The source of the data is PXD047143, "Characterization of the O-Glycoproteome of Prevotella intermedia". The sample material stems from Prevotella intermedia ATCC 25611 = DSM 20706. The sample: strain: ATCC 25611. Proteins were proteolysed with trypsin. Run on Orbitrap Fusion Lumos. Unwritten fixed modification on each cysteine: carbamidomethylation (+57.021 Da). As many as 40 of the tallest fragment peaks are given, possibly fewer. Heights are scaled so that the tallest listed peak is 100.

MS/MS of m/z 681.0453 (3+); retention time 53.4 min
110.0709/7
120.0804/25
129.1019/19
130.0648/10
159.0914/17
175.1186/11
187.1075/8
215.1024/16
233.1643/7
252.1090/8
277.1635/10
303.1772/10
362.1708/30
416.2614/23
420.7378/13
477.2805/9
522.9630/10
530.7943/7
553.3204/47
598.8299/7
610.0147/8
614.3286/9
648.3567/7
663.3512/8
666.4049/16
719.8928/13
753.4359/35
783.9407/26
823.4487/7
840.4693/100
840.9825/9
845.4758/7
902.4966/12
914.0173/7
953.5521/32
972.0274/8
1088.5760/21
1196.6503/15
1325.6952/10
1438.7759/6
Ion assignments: {"175.1186": "y1 +R", "303.1772": "y2 +Q", "416.2614": "y3 +L", "553.3204": "y4 +H", "277.1635": "y4^2", "666.4049": "y5 +L", "753.4359": "y6 +S", "840.4693": "y7 +S", "420.7378": "y7^2", "953.5521": "y8 +L", "477.2805": "y8^2", "1196.6503": "y10 +GW", "598.8299": "y10^2", "1325.6952": "y11 +E", "663.3512": "y11^2", "1438.7759": "y12 +L", "719.8928": "y12^2", "783.9407": "y13^2 +K", "914.0173": "y15^2 +FL", "215.1024": "b2 +VD", "362.1708": "b3 +F", "845.4758": "b7", "902.4966": "b8 +G", "1088.5760": "b9 +W", "823.4487": "y7-NH3", "187.1075": "a2", "110.0709": "imm. H", "120.0804": "imm. F", "159.0914": "imm. W"}
Putative IDs: {"VDFLKLEGWLSSLHLQR": "almost certain"}
PTMs: none; Elemental formula: C95H149N25O25; Stretches of unproven order: V1-D2